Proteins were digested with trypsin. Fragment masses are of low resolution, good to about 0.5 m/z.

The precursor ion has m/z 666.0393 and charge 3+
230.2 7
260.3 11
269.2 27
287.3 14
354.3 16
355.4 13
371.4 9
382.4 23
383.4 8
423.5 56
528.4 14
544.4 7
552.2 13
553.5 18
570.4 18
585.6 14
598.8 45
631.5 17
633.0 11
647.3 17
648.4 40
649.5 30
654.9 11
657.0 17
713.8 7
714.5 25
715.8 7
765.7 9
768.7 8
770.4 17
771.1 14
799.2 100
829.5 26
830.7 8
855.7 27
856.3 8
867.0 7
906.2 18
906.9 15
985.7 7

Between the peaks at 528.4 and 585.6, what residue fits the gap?
The residue mass of glycine (G) is 57.0, which matches the gap of 57.2.

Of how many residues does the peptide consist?
It contains 20 residues.

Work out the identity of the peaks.
y16^2 = 799.2; b3-H2O = 269.2; y17^2 or a9 = 855.7; y8 = 829.5; y7 = 714.5; b4-H2O = 382.4; b6-NH3 = 553.5; y18^2 = 906.2; b6 = 570.4; b8 or y15^2 = 770.4; y5 = 528.4; b3 = 287.3; y6 = 585.6; b13-H2O^2 = 633.0; y2 = 260.3; y8 M+1 = 830.7; b4-H2O M+1 = 383.4; y14^2 = 713.8; y10 = 985.7

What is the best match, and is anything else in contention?
- ANTIGISLIKGVDEGPNGLK | 99%

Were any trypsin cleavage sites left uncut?
The count is 1, after K10.

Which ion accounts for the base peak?
m/z 799.2, ion y16^2, the last 16 residues (GISLIKGVDEGPNGLK), charge 2+.

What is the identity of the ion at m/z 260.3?
The signal at m/z 260.3 is annotated y2: the last 2 residues (LK), charge 1+.